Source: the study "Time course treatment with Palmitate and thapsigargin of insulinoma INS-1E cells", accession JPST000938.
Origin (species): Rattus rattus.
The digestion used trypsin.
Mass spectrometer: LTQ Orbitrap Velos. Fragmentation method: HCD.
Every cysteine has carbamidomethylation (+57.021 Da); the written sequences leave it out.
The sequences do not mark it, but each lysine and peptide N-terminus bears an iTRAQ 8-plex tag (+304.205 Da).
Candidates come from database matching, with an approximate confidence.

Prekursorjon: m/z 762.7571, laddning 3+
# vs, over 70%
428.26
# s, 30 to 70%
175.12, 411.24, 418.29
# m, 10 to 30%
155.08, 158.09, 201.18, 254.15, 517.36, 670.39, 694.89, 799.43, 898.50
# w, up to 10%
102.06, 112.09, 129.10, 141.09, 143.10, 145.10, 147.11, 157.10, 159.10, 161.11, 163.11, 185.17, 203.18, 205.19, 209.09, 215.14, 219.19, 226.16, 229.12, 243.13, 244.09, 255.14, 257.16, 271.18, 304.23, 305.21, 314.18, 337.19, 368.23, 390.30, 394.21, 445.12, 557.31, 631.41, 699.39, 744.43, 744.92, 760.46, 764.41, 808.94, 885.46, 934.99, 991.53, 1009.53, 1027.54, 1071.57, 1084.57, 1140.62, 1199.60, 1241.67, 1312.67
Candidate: LVNEERTLEVEIEPGVR (firm, 99%)
PTMs: only the fixed ones | Molecular formula: C92[13C]7H168N27[15N]O33 | Calculated monoisotopic mass: 2285.2534 Da | Mass error: -1.7 ppm | Intensity explained: 74% | Bond coverage: 14 of 16 | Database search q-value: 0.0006 | Protein: DnaJ homolog subfamily B member 11 (Dnajb11, Q6TUG0) | Observed mass: 2285.249 Da | Order not shown by the fragments: P14-V16
Marked peaks:
ion	m/z
y1	175.12
y4	428.26
y5	557.31
y6	670.39
y7	799.43
y8	898.50
y9	1027.54
y10	1140.62
y11	1241.67
y12²⁺	699.39
y15²⁺	885.46
y16²⁺	934.99
b1	418.29
b2	517.36
b3	631.41
b4	760.46
b9²⁺	694.89
b10²⁺	744.43
b11²⁺	808.94
y1-NH3	158.09
y2-NH3	257.16
y3-NH3	314.18
y4-NH3	411.24
y9-H2O	1009.53
a1	390.30
internal-GV-CO	129.10
internal-PG	155.08
internal-GV	157.10
internal-TL	215.14
internal-EV	229.12
internal-LE	243.13
internal-NE	244.09
internal-PGV	254.15
imm E	102.06
imm R-NH3	112.09
cleaved tag	305.21
b10²⁺ isotope	744.92